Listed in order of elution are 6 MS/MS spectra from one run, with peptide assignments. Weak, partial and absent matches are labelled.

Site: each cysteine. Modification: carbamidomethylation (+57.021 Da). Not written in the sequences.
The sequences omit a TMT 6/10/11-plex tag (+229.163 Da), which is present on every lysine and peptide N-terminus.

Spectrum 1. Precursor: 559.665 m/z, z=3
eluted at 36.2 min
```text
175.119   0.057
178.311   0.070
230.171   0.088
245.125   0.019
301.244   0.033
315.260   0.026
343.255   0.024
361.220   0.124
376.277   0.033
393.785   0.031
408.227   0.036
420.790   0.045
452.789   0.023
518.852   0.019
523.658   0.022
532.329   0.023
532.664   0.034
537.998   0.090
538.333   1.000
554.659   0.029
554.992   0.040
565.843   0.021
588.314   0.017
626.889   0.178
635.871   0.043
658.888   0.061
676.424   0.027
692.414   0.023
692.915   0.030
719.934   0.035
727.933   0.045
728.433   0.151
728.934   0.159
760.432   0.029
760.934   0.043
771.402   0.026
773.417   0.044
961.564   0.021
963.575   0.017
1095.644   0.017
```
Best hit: LGM[Oxidation]KPVTDVSR, 0.90
Peak annotations:
```text
175.119   0.057 = y1
178.311   0.070 = none
230.171   0.088 = whole tag
245.125   0.019 = y2-NH3
301.244   0.033 = none
315.260   0.026 = a1
343.255   0.024 = b1
361.220   0.124 = y3
376.277   0.033 = none
393.785   0.031 = none
408.227   0.036 = none
420.790   0.045 = none
452.789   0.023 = b4++
518.852   0.019 = none
523.658   0.022 = none
532.329   0.023 = none
532.664   0.034 = none
537.998   0.090 = none
538.333   1.000 = parent-CH4SO+++
554.659   0.029 = none
554.992   0.040 = none
565.843   0.021 = y8++
588.314   0.017 = none
626.889   0.178 = none
635.871   0.043 = none
658.888   0.061 = b8++
676.424   0.027 = none
692.414   0.023 = none
692.915   0.030 = none
719.934   0.035 = none
727.933   0.045 = none
728.433   0.151 = none
728.934   0.159 = none
760.432   0.029 = none
760.934   0.043 = none
771.402   0.026 = none
773.417   0.044 = y7
961.564   0.021 = none
963.575   0.017 = none
1095.644   0.017 = none
```

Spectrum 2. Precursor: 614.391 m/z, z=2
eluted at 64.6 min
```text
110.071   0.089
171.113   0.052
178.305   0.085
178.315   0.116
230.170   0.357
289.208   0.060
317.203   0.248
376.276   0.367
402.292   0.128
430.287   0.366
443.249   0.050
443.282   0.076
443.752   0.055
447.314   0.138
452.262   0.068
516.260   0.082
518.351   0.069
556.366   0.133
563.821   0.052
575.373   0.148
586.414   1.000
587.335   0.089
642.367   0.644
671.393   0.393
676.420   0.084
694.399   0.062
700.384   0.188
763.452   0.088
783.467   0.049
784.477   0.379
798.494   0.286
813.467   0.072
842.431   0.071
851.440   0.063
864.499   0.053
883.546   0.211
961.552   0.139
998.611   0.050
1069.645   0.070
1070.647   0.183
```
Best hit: SLPDPLK, 0.65 or none of these, 0.35
Peak annotations:
```text
110.071   0.089 = none
171.113   0.052 = none
178.305   0.085 = none
178.315   0.116 = none
230.170   0.357 = whole tag
289.208   0.060 = a1
317.203   0.248 = b1
376.276   0.367 = y1
402.292   0.128 = a2
430.287   0.366 = b2
443.249   0.050 = none
443.282   0.076 = none
443.752   0.055 = none
447.314   0.138 = none
452.262   0.068 = none
516.260   0.082 = none
518.351   0.069 = none
556.366   0.133 = none
563.821   0.052 = none
575.373   0.148 = none
586.414   1.000 = y3
587.335   0.089 = none
642.367   0.644 = b4
671.393   0.393 = none
676.420   0.084 = none
694.399   0.062 = none
700.384   0.188 = none
763.452   0.088 = none
783.467   0.049 = none
784.477   0.379 = none
798.494   0.286 = y5
813.467   0.072 = none
842.431   0.071 = none
851.440   0.063 = none
864.499   0.053 = none
883.546   0.211 = none
961.552   0.139 = none
998.611   0.050 = none
1069.645   0.070 = none
1070.647   0.183 = none
```

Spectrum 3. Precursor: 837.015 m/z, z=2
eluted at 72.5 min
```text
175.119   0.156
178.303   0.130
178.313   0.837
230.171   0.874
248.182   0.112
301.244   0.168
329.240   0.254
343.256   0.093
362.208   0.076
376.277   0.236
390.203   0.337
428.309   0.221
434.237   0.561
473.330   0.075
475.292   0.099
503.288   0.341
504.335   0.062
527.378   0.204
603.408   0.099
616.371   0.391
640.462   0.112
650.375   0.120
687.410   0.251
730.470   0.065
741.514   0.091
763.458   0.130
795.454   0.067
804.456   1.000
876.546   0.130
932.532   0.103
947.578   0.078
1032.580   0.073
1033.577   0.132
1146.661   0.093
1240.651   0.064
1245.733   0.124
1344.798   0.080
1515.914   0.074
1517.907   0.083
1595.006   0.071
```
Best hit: VVVLTAEEVQK, 0.99
Peak annotations:
```text
175.119   0.156 = none
178.303   0.130 = none
178.313   0.837 = none
230.171   0.874 = whole tag
248.182   0.112 = none
301.244   0.168 = a1
329.240   0.254 = b1
343.256   0.093 = none
362.208   0.076 = none
376.277   0.236 = y1
390.203   0.337 = none
428.309   0.221 = b2
434.237   0.561 = none
473.330   0.075 = none
475.292   0.099 = none
503.288   0.341 = none
504.335   0.062 = y2
527.378   0.204 = b3
603.408   0.099 = y3
616.371   0.391 = none
640.462   0.112 = b4
650.375   0.120 = none
687.410   0.251 = none
730.470   0.065 = none
741.514   0.091 = b5
763.458   0.130 = none
795.454   0.067 = none
804.456   1.000 = none
876.546   0.130 = none
932.532   0.103 = y6
947.578   0.078 = none
1032.580   0.073 = none
1033.577   0.132 = y7
1146.661   0.093 = y8
1240.651   0.064 = none
1245.733   0.124 = y9
1344.798   0.080 = y10
1515.914   0.074 = none
1517.907   0.083 = none
1595.006   0.071 = none
```

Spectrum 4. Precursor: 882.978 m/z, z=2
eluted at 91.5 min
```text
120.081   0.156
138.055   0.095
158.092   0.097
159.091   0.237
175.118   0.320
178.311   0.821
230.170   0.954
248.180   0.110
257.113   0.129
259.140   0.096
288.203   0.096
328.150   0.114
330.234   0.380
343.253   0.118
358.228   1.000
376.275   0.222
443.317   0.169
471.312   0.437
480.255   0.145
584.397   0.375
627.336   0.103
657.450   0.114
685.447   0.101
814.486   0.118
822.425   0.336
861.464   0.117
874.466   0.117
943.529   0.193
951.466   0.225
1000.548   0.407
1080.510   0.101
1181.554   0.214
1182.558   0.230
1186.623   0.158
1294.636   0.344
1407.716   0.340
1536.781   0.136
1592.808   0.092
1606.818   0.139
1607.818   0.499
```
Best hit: QILTEEGWVGFTR, 0.99
Peak annotations:
```text
120.081   0.156 = imm F
138.055   0.095 = none
158.092   0.097 = y1-NH3
159.091   0.237 = imm W
175.118   0.320 = y1
178.311   0.821 = none
230.170   0.954 = whole tag
248.180   0.110 = none
257.113   0.129 = none
259.140   0.096 = y2-NH3
288.203   0.096 = none
328.150   0.114 = none
330.234   0.380 = a1
343.253   0.118 = none
358.228   1.000 = b1
376.275   0.222 = none
443.317   0.169 = a2
471.312   0.437 = b2
480.255   0.145 = y4
584.397   0.375 = b3
627.336   0.103 = none
657.450   0.114 = a4
685.447   0.101 = b4
814.486   0.118 = b5
822.425   0.336 = y7
861.464   0.117 = none
874.466   0.117 = parent-NH3++
943.529   0.193 = b6
951.466   0.225 = y8
1000.548   0.407 = b7
1080.510   0.101 = y9
1181.554   0.214 = y10
1182.558   0.230 = y10 iso1
1186.623   0.158 = b8
1294.636   0.344 = y11
1407.716   0.340 = y12
1536.781   0.136 = none
1592.808   0.092 = none
1606.818   0.139 = none
1607.818   0.499 = none
```

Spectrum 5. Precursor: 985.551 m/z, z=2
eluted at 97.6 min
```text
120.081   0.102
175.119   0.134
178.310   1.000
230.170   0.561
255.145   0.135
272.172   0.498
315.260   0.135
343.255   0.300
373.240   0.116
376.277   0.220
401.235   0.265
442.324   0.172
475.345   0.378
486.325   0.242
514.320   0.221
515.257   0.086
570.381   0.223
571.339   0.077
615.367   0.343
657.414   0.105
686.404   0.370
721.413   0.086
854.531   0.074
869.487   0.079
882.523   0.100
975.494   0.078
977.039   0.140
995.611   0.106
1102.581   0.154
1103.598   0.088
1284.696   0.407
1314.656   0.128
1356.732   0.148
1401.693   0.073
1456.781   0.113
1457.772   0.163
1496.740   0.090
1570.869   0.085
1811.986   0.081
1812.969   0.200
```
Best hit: GNITAPVIFALENEPR, 0.99
Peak annotations:
```text
120.081   0.102 = imm F
175.119   0.134 = y1
178.310   1.000 = none
230.170   0.561 = whole tag
255.145   0.135 = y2-NH3
272.172   0.498 = y2
315.260   0.135 = none
343.255   0.300 = none
373.240   0.116 = a2
376.277   0.220 = none
401.235   0.265 = b2
442.324   0.172 = none
475.345   0.378 = none
486.325   0.242 = a3
514.320   0.221 = b3
515.257   0.086 = y4
570.381   0.223 = none
571.339   0.077 = none
615.367   0.343 = b4
657.414   0.105 = none
686.404   0.370 = b5
721.413   0.086 = none
854.531   0.074 = a7
869.487   0.079 = none
882.523   0.100 = b7
975.494   0.078 = y8
977.039   0.140 = parent-NH3++
995.611   0.106 = b8
1102.581   0.154 = none
1103.598   0.088 = none
1284.696   0.407 = y11
1314.656   0.128 = none
1356.732   0.148 = none
1401.693   0.073 = none
1456.781   0.113 = y13
1457.772   0.163 = y13 iso1
1496.740   0.090 = none
1570.869   0.085 = none
1811.986   0.081 = none
1812.969   0.200 = none
```

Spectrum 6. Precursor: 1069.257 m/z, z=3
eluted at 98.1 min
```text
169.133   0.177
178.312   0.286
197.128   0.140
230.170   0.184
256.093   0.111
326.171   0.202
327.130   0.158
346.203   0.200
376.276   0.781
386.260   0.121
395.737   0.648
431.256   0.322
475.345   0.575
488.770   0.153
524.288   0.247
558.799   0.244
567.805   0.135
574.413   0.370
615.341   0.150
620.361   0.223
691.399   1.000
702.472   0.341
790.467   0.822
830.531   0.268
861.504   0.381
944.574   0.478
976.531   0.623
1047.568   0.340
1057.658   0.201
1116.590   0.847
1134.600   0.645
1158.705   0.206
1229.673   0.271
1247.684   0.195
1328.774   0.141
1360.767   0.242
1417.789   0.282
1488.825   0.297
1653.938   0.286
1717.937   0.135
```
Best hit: GVSFAVADASILGAPVESM[Oxidation]TLNQQVVK, 0.99
Peak annotations:
```text
169.133   0.177 = int(PV-CO)
178.312   0.286 = none
197.128   0.140 = int(PV)
230.170   0.184 = whole tag
256.093   0.111 = none
326.171   0.202 = int(PVE)
327.130   0.158 = none
346.203   0.200 = none
376.276   0.781 = y1
386.260   0.121 = b2
395.737   0.648 = none
431.256   0.322 = none
475.345   0.575 = y2
488.770   0.153 = none
524.288   0.247 = none
558.799   0.244 = none
567.805   0.135 = none
574.413   0.370 = y3
615.341   0.150 = none
620.361   0.223 = b4
691.399   1.000 = b5
702.472   0.341 = y4
790.467   0.822 = b6
830.531   0.268 = y5
861.504   0.381 = b7
944.574   0.478 = y6
976.531   0.623 = b8
1047.568   0.340 = b9
1057.658   0.201 = y7
1116.590   0.847 = b10-H2O
1134.600   0.645 = b10
1158.705   0.206 = y8
1229.673   0.271 = b11-H2O
1247.684   0.195 = b11
1328.774   0.141 = y10-CH4SO
1360.767   0.242 = b12
1417.789   0.282 = b13
1488.825   0.297 = b14
1653.938   0.286 = y13-CH4SO
1717.937   0.135 = y13
```

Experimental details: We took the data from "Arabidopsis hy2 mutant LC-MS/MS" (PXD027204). Source organism: Arabidopsis thaliana. Sample details: strain: Col-4; material: seedlings; genotype: wild type; medium: half-strength Murashige and Skoog, 1% sucrose, agar; fraction: 5. The protease here was trypsin. Instrument: Orbitrap Fusion Lumos (fragmentation by HCD).